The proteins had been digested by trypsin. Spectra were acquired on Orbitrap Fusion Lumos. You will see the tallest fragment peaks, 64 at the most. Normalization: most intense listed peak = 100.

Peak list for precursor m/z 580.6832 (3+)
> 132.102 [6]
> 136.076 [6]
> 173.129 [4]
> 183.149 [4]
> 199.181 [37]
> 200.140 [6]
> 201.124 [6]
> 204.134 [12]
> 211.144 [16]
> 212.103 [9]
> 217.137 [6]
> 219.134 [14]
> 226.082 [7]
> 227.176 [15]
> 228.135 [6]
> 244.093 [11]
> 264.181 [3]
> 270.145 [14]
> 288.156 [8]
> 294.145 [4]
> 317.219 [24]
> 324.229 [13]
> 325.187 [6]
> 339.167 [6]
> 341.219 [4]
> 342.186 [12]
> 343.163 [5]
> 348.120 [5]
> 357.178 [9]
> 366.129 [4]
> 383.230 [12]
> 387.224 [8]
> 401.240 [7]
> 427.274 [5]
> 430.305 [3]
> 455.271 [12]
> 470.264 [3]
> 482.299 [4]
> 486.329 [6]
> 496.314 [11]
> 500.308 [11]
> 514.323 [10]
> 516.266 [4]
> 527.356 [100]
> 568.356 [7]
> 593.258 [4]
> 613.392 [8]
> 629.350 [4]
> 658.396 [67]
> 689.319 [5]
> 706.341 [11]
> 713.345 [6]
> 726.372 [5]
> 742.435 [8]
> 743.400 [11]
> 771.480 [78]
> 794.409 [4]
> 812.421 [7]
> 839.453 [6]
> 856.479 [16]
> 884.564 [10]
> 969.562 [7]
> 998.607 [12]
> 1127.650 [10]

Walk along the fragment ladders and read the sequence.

The precursor at m/z 580.6832 with charge 3+ has a neutral mass of 1739.028 Da.

Stepping through the y ions from the C-terminus, beginning from water plus a proton (19.018):
y2 204.134: +185.116 = possibly G + K
y3 317.219: +113.085 = L/I
y4 430.305: +113.086 = L/I
y5 527.356: +97.051 = P
y6 658.396: +131.040 = M
y7 771.480: +113.084 = L/I
y8 884.564: +113.084 = L/I
y9 998.607: +114.043 = N
y10 1127.650: +129.043 = E
Remainder from the last y ion to MH+: 612.39 = an unread stretch

The b series is read from the N-terminus and starts from a proton (1.007):
b2 227.176: +226.169 = a gap consistent with L/I + L/I
b4 401.240: +174.064 = a gap consistent with S + S
b5 514.323: +113.083 = L/I
b6 613.392: +99.069 = V
b7 742.435: +129.043 = E
b8 856.479: +114.044 = N
b9 969.562: +113.083 = L/I

What the steps support is [gap 226.169][gap 174.064]LVENLLMPLL[gap 185.116]; they leave the rest open. Each L may be isoleucine.

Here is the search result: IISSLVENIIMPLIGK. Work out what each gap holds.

- II: calculated 226.168, observed 226.169
- SS: calculated 174.064, observed 174.064
- GK: calculated 185.116, observed 185.116
The peptide's calculated mass is 1739.027 Da.

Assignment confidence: 0.99
Explained peaks: 204.134: y2, 317.219: y3, 430.305: y4, 527.356: y5, 264.181: y5^2, 658.396: y6, 771.480: y7, 884.564: y8, 998.607: y9, 1127.650: y10, 227.176: b2, 401.240: b4, 514.323: b5, 613.392: b6, 742.435: b7, 856.479: b8, 969.562: b9, 383.230: b4-H2O, 496.314: b5-H2O, 839.453: b8-NH3, 199.181: a2, 486.329: a5, 173.129: int IS-CO, 183.149: int PL-CO, 200.140: int NI-CO, 201.124: int IS, 211.144: int PL, 226.082: int EN-H2O, 228.135: int NI, 244.093: int EN, 270.145: int ISS-H2O, 288.156: int ISS, 324.229: int PLI, 339.167: int ENI-H2O, 341.219: int NII, 342.186: int IMP, 343.163: int VEN, 357.178: int ENI, 387.224: int SSLV, 455.271: int IIMP, 470.264: int ENII